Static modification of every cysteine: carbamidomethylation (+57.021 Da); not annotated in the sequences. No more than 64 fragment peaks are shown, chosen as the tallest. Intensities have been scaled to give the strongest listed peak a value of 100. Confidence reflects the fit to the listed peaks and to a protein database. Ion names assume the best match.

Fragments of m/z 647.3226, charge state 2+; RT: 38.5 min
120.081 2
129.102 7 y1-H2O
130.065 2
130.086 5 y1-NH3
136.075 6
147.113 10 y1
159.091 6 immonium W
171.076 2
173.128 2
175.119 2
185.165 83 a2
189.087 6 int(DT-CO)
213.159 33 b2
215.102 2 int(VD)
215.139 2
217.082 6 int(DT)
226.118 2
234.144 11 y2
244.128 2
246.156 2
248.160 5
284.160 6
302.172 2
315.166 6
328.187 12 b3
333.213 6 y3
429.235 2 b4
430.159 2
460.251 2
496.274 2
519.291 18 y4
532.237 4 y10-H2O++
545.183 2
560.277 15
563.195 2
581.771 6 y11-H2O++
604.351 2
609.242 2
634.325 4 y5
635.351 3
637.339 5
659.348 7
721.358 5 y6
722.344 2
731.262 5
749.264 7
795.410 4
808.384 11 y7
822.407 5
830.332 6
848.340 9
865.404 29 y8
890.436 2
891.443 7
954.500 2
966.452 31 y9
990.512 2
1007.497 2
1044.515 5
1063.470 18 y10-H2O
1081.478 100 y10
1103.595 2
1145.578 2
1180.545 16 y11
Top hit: IVDTGSSDWVSK
Chance of being right: 99%
Calculated mass: 1292.6248 Da | Precursor mass error: +4.5 ppm | Share of listed intensity explained: 75% | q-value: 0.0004 | Observed mass: 1292.631 Da

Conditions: The protease used was trypsin. Setup: Q Exactive, HCD.